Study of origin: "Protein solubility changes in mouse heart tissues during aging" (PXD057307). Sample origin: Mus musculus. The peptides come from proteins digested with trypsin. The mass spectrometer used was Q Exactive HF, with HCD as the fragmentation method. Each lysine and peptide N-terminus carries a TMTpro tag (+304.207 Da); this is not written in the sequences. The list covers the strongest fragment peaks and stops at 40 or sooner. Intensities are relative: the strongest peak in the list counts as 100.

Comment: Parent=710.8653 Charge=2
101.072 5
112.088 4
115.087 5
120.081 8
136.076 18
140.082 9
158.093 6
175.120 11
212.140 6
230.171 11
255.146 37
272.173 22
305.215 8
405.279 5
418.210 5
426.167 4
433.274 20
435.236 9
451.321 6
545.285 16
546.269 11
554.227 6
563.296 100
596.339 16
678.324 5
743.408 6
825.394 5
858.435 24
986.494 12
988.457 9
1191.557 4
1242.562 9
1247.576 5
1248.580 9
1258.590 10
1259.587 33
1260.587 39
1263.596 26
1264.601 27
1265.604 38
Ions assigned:
175.12 → y1 +R
272.17 → y2 +P
435.24 → y3 +Y
563.30 → y4 +Q
678.32 → y5 +D
825.39 → y6 +F
988.46 → y7 +Y
433.27 → b1 +Q
596.34 → b2 +Y
743.41 → b3 +F
858.44 → b4 +D
986.49 → b5 +Q
158.09 → y1-NH3
255.15 → y2-NH3
418.21 → y3-NH3
545.29 → y4-H2O
546.27 → y4-NH3
405.28 → a1
426.17 → int. YFD
554.23 → int. YFDQ
101.07 → immonium Q
112.09 → immonium R-NH3
120.08 → immonium F
136.08 → immonium Y
305.22 → tag ion
Candidate sequences:
- QYFDQYPR	0.99
Modified residues: only the fixed ones
Elemental formula: C60[13C]7H94N14[15N]2O18
Mass error: +3.7 ppm
Matched intensity: 61%
Cleavages seen: 7 of 7
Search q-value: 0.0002